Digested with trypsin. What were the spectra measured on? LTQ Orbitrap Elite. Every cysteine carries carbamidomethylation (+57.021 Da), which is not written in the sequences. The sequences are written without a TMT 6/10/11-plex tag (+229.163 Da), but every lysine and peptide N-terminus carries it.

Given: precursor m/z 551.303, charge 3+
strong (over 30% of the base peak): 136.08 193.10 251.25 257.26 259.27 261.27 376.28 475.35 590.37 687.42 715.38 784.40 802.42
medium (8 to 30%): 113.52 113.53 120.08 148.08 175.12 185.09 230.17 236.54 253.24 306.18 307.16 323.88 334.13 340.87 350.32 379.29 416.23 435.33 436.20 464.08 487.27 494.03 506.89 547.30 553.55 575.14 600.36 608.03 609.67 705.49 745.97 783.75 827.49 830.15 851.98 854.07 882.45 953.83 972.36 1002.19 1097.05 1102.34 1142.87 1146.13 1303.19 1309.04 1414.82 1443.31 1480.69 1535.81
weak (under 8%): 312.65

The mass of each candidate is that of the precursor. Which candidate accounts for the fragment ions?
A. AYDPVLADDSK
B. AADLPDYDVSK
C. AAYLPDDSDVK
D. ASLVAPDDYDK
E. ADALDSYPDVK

Option: E; peptide: ADALDSYPDVK. Count the b and y ions that match: 1 for A, 3 for B, 3 for C, 1 for D and 9 for E.

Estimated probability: 0.99
Annotation:
376.28	y1
475.35	y2
590.37	y3
687.42	y4
416.23	b2
487.27	b3
600.36	b4
715.38	b5
802.42	b6
784.40	b6-H2O
136.08	immonium Y
230.17	whole tag